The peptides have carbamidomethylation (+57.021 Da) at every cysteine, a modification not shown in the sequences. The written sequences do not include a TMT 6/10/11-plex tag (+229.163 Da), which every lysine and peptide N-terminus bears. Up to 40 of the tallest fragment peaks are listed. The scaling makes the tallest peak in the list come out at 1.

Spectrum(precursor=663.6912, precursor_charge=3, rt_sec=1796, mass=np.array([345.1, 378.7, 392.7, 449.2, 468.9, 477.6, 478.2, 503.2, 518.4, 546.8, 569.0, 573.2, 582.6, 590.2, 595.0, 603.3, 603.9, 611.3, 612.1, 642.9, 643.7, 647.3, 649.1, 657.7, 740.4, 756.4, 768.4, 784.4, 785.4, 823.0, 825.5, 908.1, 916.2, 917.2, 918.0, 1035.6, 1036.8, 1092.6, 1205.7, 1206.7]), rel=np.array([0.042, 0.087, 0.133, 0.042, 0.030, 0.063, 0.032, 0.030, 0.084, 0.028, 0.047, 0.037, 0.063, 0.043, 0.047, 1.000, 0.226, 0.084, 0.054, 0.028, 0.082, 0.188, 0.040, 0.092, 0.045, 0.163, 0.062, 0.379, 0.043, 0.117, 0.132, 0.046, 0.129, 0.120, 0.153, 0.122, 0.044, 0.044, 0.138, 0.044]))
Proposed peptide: GDGIPDRFSVLGSGLNR
Est. probability: 35%
Next best: something unlisted (65%)
Observed mass: 1988.052 Da
Peak annotations:
mz,ion
392.7,b6^2
603.3,y6
657.7,p-18^3
756.4,a6
784.4,b6
785.4,b6 13C
908.1,b16^2
1205.7,y11
1206.7,y11 13C

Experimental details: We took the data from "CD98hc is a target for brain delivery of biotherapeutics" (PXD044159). Organism(s): Homo sapiens. The protease here was trypsin. Fragmentation: CID; instrument: Orbitrap Fusion. Fragment masses are of low resolution, good to about 0.5 m/z.